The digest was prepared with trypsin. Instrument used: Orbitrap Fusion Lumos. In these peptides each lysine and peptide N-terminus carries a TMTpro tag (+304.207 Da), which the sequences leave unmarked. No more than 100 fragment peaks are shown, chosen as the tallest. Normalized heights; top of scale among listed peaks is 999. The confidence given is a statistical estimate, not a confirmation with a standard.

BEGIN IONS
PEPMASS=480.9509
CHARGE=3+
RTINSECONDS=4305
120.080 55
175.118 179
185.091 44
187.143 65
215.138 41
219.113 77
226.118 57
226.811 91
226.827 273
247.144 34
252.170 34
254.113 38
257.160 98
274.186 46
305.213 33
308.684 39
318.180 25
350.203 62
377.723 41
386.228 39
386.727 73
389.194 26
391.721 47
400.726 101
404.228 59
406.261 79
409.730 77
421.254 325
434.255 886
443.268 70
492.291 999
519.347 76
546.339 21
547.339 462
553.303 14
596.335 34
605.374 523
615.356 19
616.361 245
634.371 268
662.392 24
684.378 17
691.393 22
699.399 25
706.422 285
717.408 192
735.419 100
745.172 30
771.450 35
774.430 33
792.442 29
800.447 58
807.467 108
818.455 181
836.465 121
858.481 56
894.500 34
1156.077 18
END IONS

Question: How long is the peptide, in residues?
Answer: 10 amino acid residues.

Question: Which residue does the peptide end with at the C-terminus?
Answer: R (arginine).

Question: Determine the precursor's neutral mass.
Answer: 1439.831 Da; that is (m/z − 1.00728) times 3.

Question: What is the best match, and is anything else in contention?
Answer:
1. EISTTIAFVR, probability 0.99

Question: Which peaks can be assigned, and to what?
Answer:
Imm-F	120.080
y1	175.118
int(TI-CO)	187.143
int(TI)	215.138
int(AF)	219.113
int(FV)	247.144
y2-NH3	257.160
y2	274.186
cleaved tag	305.213
int(AFV)	318.180
y3-NH3	404.228
a1	406.261
y3	421.254
b1	434.255
y4	492.291
a2	519.347
b2	547.339
y5	605.374
b3-H2O	616.361
b3	634.371
y6	706.422
b4-H2O	717.408
b4	735.419
y7	807.467
b5-H2O	818.455
b5	836.465
y8	894.500

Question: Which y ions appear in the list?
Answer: y1, y2, y3, y4, y5, y6, y7 and y8.

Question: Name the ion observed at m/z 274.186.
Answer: The peak at m/z 274.186 belongs to y2, i.e. the last 2 residues (VR), charge 1+.

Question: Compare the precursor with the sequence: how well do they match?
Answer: Compared with the calculated m/z (480.9509), the error amounts to 0.0 ppm.